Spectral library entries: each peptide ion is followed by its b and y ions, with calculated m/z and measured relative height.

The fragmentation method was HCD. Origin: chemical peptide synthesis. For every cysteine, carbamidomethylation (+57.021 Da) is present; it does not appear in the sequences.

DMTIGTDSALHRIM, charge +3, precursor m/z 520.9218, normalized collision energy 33
picco 150.058 int. 0.15 <y1>
picco 247.075 int. 0.40 <b2>
picco 278.655 int. 0.06 <y4++>
picco 348.122 int. 0.16 <b3>
picco 370.715 int. 0.04 <y6++>
picco 414.231 int. 0.17 <y7++>
picco 419.243 int. 0.24 <y3>
picco 471.745 int. 0.13 <y8++>
picco 522.269 int. 0.15 <y9++>
picco 550.779 int. 1.00 <y10++>
picco 556.302 int. 0.45 <y4>
picco 607.322 int. 0.34 <y11++>
picco 657.845 int. 0.29 <y12++>
picco 669.386 int. 0.31 <y5>
picco 740.424 int. 0.14 <y6>
picco 827.456 int. 0.26 <y7>
picco 942.483 int. 0.18 <y8>
picco 1043.530 int. 0.06 <y9>
picco 1100.552 int. 0.39 <y10>

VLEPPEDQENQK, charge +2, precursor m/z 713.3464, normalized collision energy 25
picco 213.160 int. 0.13 <b2>
picco 342.202 int. 0.06 <b3>
picco 389.214 int. 0.01 <y3>
picco 494.223 int. 0.05 <y8++>
picco 542.749 int. 1.00 <y9++>
picco 607.270 int. 0.04 <y10++>
picco 646.315 int. 0.02 <y5>
picco 761.342 int. 0.01 <y6>
picco 987.438 int. 0.05 <y8>
picco 1084.491 int. 0.19 <y9>
picco 1213.533 int. 0.03 <y10>

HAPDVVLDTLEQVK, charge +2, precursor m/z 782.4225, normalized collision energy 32
picco 147.113 int. 0.04 <y1>
picco 209.103 int. 1.00 <b2>
picco 246.181 int. 0.03 <y2>
picco 374.240 int. 0.03 <y3>
picco 421.183 int. 0.02 <b4>
picco 474.743 int. 0.02 <b9++>
picco 503.282 int. 0.04 <y4>
picco 520.251 int. 0.03 <b5>
picco 616.366 int. 0.02 <y5>
picco 619.320 int. 0.04 <b6>
picco 678.374 int. 0.03 <y12++>
picco 713.893 int. 0.01 <y13++>
picco 717.414 int. 0.08 <y6>
picco 732.404 int. 0.02 <b7>
picco 832.441 int. 0.05 <y7>
picco 847.431 int. 0.03 <b8>
picco 945.525 int. 0.08 <y8>
picco 948.479 int. 0.02 <b9>
picco 1044.594 int. 0.06 <y9>
picco 1061.563 int. 0.01 <b10>
picco 1143.662 int. 0.03 <y10>
picco 1190.605 int. 0.03 <b11>
picco 1258.689 int. 0.02 <y11>
picco 1318.664 int. 0.02 <b12>
picco 1355.742 int. 0.48 <y12>
picco 1426.779 int. 0.03 <y13>

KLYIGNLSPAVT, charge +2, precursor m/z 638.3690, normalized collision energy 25
picco 120.066 int. 0.16 <y1>
picco 219.134 int. 0.25 <y2>
picco 242.186 int. 0.02 <b2>
picco 387.224 int. 0.40 <y4>
picco 401.745 int. 0.01 <b7++>
picco 405.250 int. 0.04 <b3>
picco 445.261 int. 0.09 <b8++>
picco 474.256 int. 0.07 <y5>
picco 493.787 int. 0.21 <b9++>
picco 518.334 int. 0.11 <b4>
picco 529.306 int. 0.33 <b10++>
picco 575.355 int. 0.01 <b5>
picco 578.840 int. 0.17 <b11++>
picco 689.398 int. 0.03 <b6>
picco 758.404 int. 0.02 <y8>
picco 802.482 int. 0.13 <b7>
picco 871.488 int. 0.11 <y9>
picco 889.514 int. 0.55 <b8>
picco 1057.604 int. 1.00 <b10>
picco 1156.672 int. 0.16 <b11>

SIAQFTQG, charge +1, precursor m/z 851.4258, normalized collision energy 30
picco 201.123 int. 1.00 <b2>
picco 204.098 int. 0.43 <y2>
picco 272.160 int. 0.30 <b3>
picco 305.146 int. 0.33 <y3>
picco 400.219 int. 0.53 <b4>
picco 452.214 int. 0.22 <y4>
picco 547.287 int. 0.26 <b5>

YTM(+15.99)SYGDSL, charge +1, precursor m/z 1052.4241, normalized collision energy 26
picco 412.154 int. 0.59 <b3>
picco 499.186 int. 1.00 <b4>
picco 554.246 int. 0.54 <y5>
picco 641.278 int. 0.53 <y6>
picco 662.249 int. 0.44 <b5>
picco 719.271 int. 0.23 <b6>
picco 788.313 int. 0.62 <y7>
picco 834.297 int. 0.84 <b7>
picco 921.329 int. 0.52 <b8>

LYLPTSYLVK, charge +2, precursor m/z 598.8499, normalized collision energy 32
picco 147.113 int. 0.05 <y1>
picco 246.181 int. 0.03 <y2>
picco 277.155 int. 0.97 <b2>
picco 359.265 int. 0.04 <y3>
picco 390.239 int. 0.05 <b3>
picco 404.234 int. 0.34 <y7++>
picco 460.776 int. 0.08 <y8++>
picco 522.329 int. 0.03 <y4>
picco 609.361 int. 0.06 <y5>
picco 675.371 int. 0.03 <b6>
picco 710.408 int. 0.11 <y6>
picco 807.461 int. 1.00 <y7>
picco 920.545 int. 0.34 <y8>
picco 1083.609 int. 0.05 <y9>

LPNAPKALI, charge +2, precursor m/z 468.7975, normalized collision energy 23
picco 132.102 int. 0.10 <y1>
picco 211.144 int. 0.08 <b2>
picco 245.186 int. 0.04 <y2>
picco 325.187 int. 0.03 <b3>
picco 346.708 int. 0.06 <b7++>
picco 363.729 int. 0.02 <y7++>
picco 396.224 int. 0.07 <b4>
picco 403.250 int. 0.17 <b8++>
picco 412.255 int. 1.00 <y8++>
picco 541.371 int. 0.16 <y5>
picco 612.408 int. 0.06 <y6>
picco 621.372 int. 0.02 <b6>
picco 692.409 int. 0.07 <b7>
picco 726.451 int. 0.19 <y7>
picco 805.493 int. 0.15 <b8>
picco 823.504 int. 0.10 <y8>

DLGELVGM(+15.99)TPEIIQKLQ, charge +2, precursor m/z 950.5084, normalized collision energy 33
picco 147.076 int. 0.17 <y1>
picco 229.118 int. 0.38 <b2>
picco 260.160 int. 0.20 <y2>
picco 286.140 int. 0.37 <b3>
picco 388.255 int. 0.58 <y3>
picco 415.182 int. 1.00 <b4>
picco 484.792 int. 0.03 <y8++>
picco 516.314 int. 0.45 <y4>
picco 528.266 int. 0.54 <b5>
picco 535.316 int. 0.02 <y9++>
picco 627.335 int. 0.15 <b6>
picco 629.398 int. 0.33 <y5>
picco 684.356 int. 0.07 <b7>
picco 686.879 int. 0.01 <y12++>
picco 742.482 int. 0.09 <y6>
picco 831.392 int. 0.06 <b8>
picco 871.525 int. 0.01 <y7>
picco 932.439 int. 0.06 <b9>
picco 968.578 int. 0.38 <y8>
picco 1069.625 int. 0.13 <y9>
picco 1158.535 int. 0.03 <b11>
picco 1216.661 int. 0.04 <y10>
picco 1271.619 int. 0.02 <b12>
picco 1273.682 int. 0.31 <y11>
picco 1372.750 int. 0.09 <y12>